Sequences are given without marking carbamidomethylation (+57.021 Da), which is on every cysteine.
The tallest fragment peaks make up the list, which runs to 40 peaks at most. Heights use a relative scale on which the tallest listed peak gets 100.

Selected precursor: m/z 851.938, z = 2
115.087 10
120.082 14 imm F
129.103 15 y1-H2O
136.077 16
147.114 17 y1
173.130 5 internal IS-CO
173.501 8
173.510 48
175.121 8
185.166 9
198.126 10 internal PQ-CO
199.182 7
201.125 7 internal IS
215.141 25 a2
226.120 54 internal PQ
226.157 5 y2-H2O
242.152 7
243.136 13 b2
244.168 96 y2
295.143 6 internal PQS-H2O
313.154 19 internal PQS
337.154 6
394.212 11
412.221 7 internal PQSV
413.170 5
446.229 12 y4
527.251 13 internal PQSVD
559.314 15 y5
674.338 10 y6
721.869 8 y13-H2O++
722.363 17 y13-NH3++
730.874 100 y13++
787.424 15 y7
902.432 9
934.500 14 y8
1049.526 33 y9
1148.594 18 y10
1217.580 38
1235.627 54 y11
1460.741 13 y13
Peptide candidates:
#1 LEPQSVDFLDISDPK	0.99
Share of listed intensity explained: 77%
Cleavages seen: 11 of 14
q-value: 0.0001
Organism: Saccharomyces cerevisiae
Measured neutral mass: 1701.861 Da
Order taken from the database: L1-E2, P3-Q4, S12-D13

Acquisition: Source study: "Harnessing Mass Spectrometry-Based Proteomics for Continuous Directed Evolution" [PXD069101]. Material from Saccharomyces cerevisiae was analysed. The proteins underwent trypsin digestion. Fragmentation type: HCD.